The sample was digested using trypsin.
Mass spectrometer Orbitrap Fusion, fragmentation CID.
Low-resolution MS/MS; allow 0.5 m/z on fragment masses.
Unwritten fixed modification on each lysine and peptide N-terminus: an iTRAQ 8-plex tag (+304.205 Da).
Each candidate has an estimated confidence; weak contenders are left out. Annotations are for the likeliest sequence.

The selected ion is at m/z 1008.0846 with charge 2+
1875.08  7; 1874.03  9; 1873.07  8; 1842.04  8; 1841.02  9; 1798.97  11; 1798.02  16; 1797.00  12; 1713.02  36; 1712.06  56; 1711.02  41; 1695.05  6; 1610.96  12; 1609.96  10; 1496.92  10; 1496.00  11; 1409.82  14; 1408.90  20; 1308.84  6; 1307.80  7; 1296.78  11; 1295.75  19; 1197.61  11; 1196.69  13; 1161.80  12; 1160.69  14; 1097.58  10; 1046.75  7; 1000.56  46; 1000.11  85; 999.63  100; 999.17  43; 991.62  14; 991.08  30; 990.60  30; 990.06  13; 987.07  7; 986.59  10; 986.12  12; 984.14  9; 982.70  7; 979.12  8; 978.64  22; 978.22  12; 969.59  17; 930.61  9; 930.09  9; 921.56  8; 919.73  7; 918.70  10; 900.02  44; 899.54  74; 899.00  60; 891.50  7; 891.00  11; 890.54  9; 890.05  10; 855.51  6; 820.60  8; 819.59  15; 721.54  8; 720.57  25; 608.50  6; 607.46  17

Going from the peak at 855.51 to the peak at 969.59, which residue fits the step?
The residue mass of asparagine (N) is 114.04, which matches the gap of 114.08.

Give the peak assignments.
| m/z | ion |
|---|---|
| 720.57 | y3 +LKR |
| 819.59 | y4 +V |
| 918.70 | y5 +V |
| 1046.75 | y6 +Q |
| 1160.69 | y7 +N |
| 1307.80 | y8 +F |
| 1408.90 | y9 +T |
| 1496.00 | y10 +S |
| 1609.96 | y11 +N |
| 855.51 | b5 |
| 969.59 | b6 +N |
| 1097.58 | b7 +Q |
| 1196.69 | b8 +V |
| 1295.75 | b9 +V |
| 1841.02 | b11 +LK |
| 607.46 | y2 or b3 |
| 999.17 | parent-H2O++ |
| 721.54 | y3 iso1 |
| 820.60 | y4 iso1 |
| 919.73 | y5 iso1 |
| 1161.80 | y7 iso1 |
| 1197.61 | b8 iso1 |
| 1296.78 | b9 iso1 |
| 1308.84 | y8 iso1 |
| 1409.82 | y9 iso1 |
| 1496.92 | y10 iso1 |
| 1842.04 | b11 iso1 |

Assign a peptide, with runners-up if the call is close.
TNSTFNQVVLKR (very strong, 99%)

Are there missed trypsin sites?
The number of missed sites is 1: after K11.